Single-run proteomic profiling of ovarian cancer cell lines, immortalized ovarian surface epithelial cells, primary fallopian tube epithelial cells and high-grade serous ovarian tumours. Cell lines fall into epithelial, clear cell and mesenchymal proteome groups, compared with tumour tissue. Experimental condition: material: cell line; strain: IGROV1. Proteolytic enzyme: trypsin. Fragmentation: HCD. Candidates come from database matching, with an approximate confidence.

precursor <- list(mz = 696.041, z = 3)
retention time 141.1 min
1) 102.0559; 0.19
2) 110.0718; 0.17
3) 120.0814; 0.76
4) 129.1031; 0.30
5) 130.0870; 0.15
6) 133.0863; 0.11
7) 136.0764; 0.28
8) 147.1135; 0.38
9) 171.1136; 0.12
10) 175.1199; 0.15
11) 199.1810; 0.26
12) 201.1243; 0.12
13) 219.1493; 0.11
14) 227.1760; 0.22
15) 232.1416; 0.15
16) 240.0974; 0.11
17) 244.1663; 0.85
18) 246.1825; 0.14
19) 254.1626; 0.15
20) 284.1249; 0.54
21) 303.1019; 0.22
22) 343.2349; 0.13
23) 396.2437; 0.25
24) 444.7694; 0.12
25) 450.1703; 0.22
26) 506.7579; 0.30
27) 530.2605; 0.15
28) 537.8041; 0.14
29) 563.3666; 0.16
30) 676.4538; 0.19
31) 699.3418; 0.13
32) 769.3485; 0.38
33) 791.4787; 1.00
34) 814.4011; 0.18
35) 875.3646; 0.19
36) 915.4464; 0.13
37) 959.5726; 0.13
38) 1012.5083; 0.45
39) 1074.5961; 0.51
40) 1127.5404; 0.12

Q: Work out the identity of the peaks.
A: y1 +K = 147.1135, y2 +P = 244.1663, y6 = 530.2605, y9 +GNL = 814.4011, y10 +T = 915.4464, y11 +P = 1012.5083, y11²⁺ = 506.7579, y12 +D = 1127.5404, b2 +PR = 254.1626, b5 +PVI = 563.3666, b6 +L = 676.4538, b7 +D = 791.4787, b7²⁺ = 396.2437, b8²⁺ +P = 444.7694, b9 +A = 959.5726, b10 +D = 1074.5961, b10²⁺ = 537.8041, y1-H2O = 129.1031, y1-NH3 = 130.0870, internal LG = 171.1136, internal IL-CO = 199.1810, internal IL = 227.1760, internal DPA = 284.1249

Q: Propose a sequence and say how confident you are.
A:
1) PRPVILDPADPTGNLGGGDPK, 99%

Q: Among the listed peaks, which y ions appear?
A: y1, y2, y6, y9, y10, y11 and y12.

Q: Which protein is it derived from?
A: 2'-5'-oligoadenylate synthase 1 (OAS1, P00973), residues 294 to 314.